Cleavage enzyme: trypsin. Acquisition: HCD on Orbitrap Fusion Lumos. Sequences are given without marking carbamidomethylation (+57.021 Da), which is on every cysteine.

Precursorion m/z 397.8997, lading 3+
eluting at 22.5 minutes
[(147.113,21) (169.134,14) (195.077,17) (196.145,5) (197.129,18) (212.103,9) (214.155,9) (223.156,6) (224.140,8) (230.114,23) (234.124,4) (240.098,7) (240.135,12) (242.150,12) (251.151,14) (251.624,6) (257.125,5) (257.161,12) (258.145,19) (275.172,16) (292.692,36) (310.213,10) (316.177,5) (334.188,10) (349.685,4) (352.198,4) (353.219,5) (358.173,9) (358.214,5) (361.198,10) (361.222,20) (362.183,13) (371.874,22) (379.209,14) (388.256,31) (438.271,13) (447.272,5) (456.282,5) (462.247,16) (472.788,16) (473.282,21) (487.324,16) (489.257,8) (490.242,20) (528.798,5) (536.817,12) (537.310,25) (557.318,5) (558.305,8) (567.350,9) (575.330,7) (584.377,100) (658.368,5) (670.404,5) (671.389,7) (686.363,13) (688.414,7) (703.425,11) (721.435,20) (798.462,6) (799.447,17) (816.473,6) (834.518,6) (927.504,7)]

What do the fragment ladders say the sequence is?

Taking the precursor at m/z 397.8997 with its charge of 3+, we get a neutral mass of 1190.677 Da.

In the y series, reading runs from the C-terminus and begins at water plus a proton (19.018):
y1 147.113: +128.095 = K
y2 275.172: +128.059 = Q
y3 388.256: +113.084 = L/I
y4 487.324: +99.068 = V
y5 584.377: +97.053 = P
y6 721.435: +137.058 = H
y7 834.518: +113.083 = L/I
Intact peptide (MH+) less the final y ion: 357.17 = a stretch that the mass alone does not identify

From a start of one proton (1.007), the b ions read from the N-terminal end:
b2 230.114: +229.107 = possibly Q + T (order not shown)
b3 358.173: +128.059 = Q

These steps get as far as [229.107]QLHPVLQK, leaving the gaps open. Any L could be I.

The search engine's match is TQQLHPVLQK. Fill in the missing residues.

TQ weighs 229.106, for the gap of 229.107.
Total: 1190.677 Da calculated, 1190.677 Da from the precursor.

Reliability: 99%
Labelled peaks:
147.113 → y1
169.134 → int PV-CO
197.129 → int PV
212.103 → b2-H2O
214.155 → int QL-CO
223.156 → int LH-CO
230.114 → b2
242.150 → int QL
251.151 → int LH
257.125 → int QQ
257.161 → y2-H2O
258.145 → y2-NH3
275.172 → y2
292.692 → y5++
310.213 → int PVL
334.188 → int HPV
358.173 → b3
361.222 → y6++
379.209 → int QLH
388.256 → y3
438.271 → int PVLQ
447.272 → int LHPV
473.282 → y8-NH3++
487.324 → y4
537.310 → y9-NH3++
567.350 → y5-NH3
584.377 → y5
721.435 → y6
834.518 → y7